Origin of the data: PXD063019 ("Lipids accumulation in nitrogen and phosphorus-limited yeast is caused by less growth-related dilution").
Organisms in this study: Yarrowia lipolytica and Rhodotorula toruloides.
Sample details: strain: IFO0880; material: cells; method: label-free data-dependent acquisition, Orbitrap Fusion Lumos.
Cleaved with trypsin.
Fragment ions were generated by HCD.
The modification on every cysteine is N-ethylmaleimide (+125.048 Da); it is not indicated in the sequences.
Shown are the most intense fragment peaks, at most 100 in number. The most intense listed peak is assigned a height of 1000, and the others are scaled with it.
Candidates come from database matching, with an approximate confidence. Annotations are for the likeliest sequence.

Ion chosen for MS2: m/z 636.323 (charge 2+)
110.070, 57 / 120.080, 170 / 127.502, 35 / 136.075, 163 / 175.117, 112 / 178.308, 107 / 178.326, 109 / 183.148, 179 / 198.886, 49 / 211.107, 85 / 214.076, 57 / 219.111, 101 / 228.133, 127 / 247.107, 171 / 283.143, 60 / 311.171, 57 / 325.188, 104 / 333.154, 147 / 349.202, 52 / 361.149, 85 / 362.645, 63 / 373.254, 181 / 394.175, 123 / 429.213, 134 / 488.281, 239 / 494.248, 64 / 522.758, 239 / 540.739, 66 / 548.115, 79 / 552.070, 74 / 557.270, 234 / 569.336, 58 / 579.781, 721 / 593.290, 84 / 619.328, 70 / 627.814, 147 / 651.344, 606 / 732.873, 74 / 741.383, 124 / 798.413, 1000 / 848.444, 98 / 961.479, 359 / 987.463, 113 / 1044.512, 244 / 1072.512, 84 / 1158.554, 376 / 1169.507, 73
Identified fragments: 120.08 -> immonium F | 136.08 -> immonium Y | 175.12 -> y1+ | 211.11 -> b2-NH3+ | 219.11 -> T[Dehydrated]Y-CO internal | 228.13 -> b2+ | 247.11 -> T[Dehydrated]Y internal | 311.17 -> b3+ | 361.15 -> NT[Dehydrated]Y internal | 373.25 -> y3+ | 394.18 -> T[Dehydrated]YF internal | 488.28 -> y4+ | 522.76 -> y8++ | 579.78 -> y9++ | 627.81 -> p-NH3++ | 651.34 -> y5+ | 798.41 -> y6+ | 961.48 -> y7+ | 1044.51 -> y8+ | 1158.55 -> y9+
Match: INT[Dehydrated]YFYDVVR
Match confidence: good
Next best: -
Theoretical neutral mass: 1270.6346 Da
Cleavages seen: 8 of 9
Precursor neutral mass: 1270.631 Da
Residues whose order the peaks leave open: none